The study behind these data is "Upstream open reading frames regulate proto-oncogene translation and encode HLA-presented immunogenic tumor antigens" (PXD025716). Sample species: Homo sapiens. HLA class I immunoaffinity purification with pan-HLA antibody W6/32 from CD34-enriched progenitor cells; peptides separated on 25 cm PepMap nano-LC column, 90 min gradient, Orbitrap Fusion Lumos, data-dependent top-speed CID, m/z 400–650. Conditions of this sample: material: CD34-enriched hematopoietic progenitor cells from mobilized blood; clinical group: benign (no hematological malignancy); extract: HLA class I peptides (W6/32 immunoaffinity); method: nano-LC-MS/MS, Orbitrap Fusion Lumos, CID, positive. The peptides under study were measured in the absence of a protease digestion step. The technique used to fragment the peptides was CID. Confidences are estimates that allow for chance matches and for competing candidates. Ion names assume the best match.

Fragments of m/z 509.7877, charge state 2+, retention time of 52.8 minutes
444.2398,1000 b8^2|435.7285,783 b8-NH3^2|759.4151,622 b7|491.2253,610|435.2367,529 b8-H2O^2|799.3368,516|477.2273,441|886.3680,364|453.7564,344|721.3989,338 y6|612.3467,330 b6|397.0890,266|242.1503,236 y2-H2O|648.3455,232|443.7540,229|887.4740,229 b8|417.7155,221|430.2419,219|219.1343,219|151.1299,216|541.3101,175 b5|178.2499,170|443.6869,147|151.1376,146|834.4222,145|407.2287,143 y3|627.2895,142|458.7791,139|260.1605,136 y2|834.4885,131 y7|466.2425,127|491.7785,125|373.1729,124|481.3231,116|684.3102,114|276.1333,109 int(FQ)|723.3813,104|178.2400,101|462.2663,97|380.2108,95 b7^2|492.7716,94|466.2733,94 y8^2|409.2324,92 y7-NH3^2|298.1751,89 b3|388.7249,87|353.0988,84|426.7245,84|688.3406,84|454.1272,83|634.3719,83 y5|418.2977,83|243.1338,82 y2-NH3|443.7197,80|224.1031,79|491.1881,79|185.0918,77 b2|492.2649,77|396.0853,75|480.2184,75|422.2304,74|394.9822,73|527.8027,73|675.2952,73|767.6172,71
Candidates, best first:
- SPLSRAFQL, 0.99
Calculated mass: 1017.5607 Da; Error: +0.1 ppm; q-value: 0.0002; Organism: Homo sapiens; Measured neutral mass: 1017.561 Da; Order not shown by the fragments: none